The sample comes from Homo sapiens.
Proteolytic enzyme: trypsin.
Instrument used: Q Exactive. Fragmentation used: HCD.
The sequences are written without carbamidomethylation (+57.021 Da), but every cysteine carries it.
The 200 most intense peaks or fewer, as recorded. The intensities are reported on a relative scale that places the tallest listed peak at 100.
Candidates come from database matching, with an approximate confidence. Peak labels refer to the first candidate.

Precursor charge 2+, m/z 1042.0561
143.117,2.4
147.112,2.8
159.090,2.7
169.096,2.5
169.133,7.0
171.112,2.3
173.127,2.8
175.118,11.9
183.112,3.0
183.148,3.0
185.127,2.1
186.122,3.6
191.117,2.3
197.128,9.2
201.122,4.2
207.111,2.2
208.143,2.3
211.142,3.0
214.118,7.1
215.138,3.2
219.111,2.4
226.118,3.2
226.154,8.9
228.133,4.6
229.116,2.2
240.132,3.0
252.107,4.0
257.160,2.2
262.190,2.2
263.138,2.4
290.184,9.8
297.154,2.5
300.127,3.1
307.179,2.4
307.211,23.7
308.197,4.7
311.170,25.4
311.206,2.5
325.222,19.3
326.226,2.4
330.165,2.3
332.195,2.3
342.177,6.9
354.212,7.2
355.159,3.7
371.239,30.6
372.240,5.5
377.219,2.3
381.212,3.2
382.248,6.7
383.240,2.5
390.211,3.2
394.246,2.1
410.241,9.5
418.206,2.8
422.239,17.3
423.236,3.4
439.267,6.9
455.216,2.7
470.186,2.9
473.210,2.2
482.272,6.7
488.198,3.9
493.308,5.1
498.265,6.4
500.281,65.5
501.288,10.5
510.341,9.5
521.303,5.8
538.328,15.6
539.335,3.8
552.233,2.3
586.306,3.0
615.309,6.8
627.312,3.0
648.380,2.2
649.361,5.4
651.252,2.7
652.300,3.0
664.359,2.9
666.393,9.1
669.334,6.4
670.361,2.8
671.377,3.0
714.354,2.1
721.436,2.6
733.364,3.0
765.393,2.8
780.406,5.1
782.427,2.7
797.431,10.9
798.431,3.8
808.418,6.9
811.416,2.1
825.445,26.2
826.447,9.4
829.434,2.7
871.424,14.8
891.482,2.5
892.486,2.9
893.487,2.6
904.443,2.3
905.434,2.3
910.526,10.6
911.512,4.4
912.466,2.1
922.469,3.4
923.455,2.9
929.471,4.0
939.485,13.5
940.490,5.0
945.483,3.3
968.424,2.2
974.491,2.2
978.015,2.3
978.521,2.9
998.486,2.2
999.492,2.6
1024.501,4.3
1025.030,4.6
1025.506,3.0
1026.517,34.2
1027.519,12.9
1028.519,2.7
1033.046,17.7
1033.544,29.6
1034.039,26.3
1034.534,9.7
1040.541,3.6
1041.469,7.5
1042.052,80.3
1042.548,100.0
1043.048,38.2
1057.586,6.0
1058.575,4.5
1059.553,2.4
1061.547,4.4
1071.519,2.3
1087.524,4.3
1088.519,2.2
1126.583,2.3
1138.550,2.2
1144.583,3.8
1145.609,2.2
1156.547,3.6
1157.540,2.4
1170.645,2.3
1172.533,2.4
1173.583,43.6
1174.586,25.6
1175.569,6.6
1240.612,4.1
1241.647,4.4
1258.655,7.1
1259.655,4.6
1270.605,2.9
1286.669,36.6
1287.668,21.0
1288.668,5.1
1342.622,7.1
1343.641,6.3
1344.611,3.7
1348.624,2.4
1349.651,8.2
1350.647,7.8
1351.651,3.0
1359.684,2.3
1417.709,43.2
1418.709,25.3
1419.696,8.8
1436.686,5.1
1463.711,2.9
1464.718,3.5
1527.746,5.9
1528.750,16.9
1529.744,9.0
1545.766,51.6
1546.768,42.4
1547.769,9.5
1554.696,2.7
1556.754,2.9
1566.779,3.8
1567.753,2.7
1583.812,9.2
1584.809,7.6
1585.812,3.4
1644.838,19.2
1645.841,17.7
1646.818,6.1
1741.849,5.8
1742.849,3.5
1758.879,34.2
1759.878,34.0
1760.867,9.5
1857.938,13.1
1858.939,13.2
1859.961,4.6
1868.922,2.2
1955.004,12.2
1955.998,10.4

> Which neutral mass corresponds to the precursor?
From (m/z − 1.00728) × 2 we get 2082.098 Da.

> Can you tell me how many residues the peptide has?
It has 18 residues.

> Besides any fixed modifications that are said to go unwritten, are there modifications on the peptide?
No, none to report.

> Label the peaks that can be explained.
175.12 y1 +R, 371.24 y3 +PV, 500.28 y4 +E, 615.31 y5 +D, 825.45 y7 +PL, 939.49 y8 +N, 1026.52 y9 +S, 1173.58 y10 +F, 1286.67 y11 +L, 1417.71 y12 +M, 1545.77 y13 +Q, 1644.84 y14 +V, 1758.88 y15 +N, 1857.94 y16 +V, 929.47 y16^2, 1955.00 y17 +P, 226.15 b2 +KP, 325.22 b3 +V, 439.27 b4 +N, 538.33 b5 +V, 666.39 b6 +Q, 797.43 b7 +M, 1057.59 b9 +LF, 1258.66 b11 +SN, 1583.81 b14 +PLD, 257.16 y2-NH3, 354.21 y3-NH3, 482.27 y4-H2O, 808.42 y7-NH3, 922.47 y8-NH3, 1156.55 y10-NH3, 1527.75 y13-H2O, 1528.75 y13-NH3, 1741.85 y15-NH3, 871.42 y15-NH3^2, 208.14 b2-H2O, 307.21 b3-H2O, 308.20 b3-NH3, 422.24 b4-NH3, 521.30 b5-NH3, 648.38 b6-H2O, 649.36 b6-NH3, 780.41 b7-NH3, 1566.78 b14-NH3, 510.34 a5, 1033.05 precursor-H2O^2, 1033.54 precursor-NH3^2, 1042.05 precursor^2, 169.13 int(PV-CO), 183.15 int(PL-CO), 186.12 int(VN-CO), 197.13 int(PV), 201.12 int(LD-CO), 211.14 int(PL), 214.12 int(VN), 228.13 int(VQ), 229.12 int(LD), 311.17 int(PVN), 342.18 int(NVQ), 410.24 int(PVNV), 669.33 int(PVNVQM), 326.23 b3 M+1, 372.24 y3 M+1, 501.29 y4 M+1, 539.34 b5 M+1, 798.43 b7 M+1, 826.45 y7 M+1, 940.49 y8 M+1, 1027.52 y9 M+1, 1028.52 y9 M+2, 1034.04 precursor-NH3^2 M+1, 1034.53 precursor-NH3^2 M+2, 1042.55 precursor^2 M+1, 1043.05 precursor^2 M+2, 1174.59 y10 M+1, 1259.66 b11 M+1, 1287.67 y11 M+1, 1288.67 y11 M+2, 1418.71 y12 M+1, 1529.74 y13-NH3 M+1, 1546.77 y13 M+1, 1547.77 y13 M+2, 1584.81 b14 M+1, 1585.81 b14 M+2, 1645.84 y14 M+1, 1742.85 y15-NH3 M+1, 1759.88 y15 M+1, 1760.87 y15 M+2, 1858.94 y16 M+1, 1956.00 y17 M+1

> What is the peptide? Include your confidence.
KPVNVQMLFSNPLDEPVR (very high)